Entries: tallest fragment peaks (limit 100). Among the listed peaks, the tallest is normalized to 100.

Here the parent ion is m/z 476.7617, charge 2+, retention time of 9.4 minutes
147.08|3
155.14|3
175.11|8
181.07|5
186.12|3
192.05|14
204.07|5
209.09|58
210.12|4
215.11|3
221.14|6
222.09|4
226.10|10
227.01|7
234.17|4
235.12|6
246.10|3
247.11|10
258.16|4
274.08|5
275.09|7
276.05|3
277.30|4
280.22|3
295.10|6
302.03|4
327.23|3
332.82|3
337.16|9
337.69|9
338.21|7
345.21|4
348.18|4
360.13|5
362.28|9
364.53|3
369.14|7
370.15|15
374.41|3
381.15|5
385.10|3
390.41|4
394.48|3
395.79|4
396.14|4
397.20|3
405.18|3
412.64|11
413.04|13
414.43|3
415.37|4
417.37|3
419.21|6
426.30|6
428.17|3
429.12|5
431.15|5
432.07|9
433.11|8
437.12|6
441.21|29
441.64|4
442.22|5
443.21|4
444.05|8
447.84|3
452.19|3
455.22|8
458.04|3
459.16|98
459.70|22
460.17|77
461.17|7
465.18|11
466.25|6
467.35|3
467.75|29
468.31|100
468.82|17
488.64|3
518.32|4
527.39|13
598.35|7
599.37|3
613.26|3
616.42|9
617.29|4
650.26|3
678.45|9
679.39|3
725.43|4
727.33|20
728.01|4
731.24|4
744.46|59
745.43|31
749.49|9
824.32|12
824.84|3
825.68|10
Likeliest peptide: AHQELVAGK [99%]
Mods: none
Molecular formula: C41H69N13O13
Error: -5.2 ppm
Share of listed intensity explained: 27%
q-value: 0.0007
Source protein: Fe2OG dioxygenase domain-containing protein (AB1Y20_004950, A0AB34J4J4)
Organism: Prymnesium parvum
Precursor neutral mass: 951.509 Da
Order taken from the database: E4-V6
Peaks accounted for: 744.46 [y7], 209.09 [b2], 745.43 [y7 M+1], 467.75 [prec-H2O++], 441.21 [y8++], 727.33 [y7-NH3], 678.45 [b6], 749.49 [b7], 616.42 [y6], 337.16 [b3], 598.35 [y6-H2O], 204.07 [y2], 617.29 [y6 M+1], 679.39 [b6 M+1], 147.08 [y1]

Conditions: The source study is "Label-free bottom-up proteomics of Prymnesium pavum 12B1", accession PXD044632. Sampled organism(s): Prymnesium parvum. Sample conditions: strain: 12B1; material: lyophilized cell pellet; extract: tryptic peptides (urea/SDS lysate). Protease: trypsin. Run on Orbitrap Fusion, fragmented with CID. Low-resolution MS/MS; allow 0.5 m/z on fragment masses.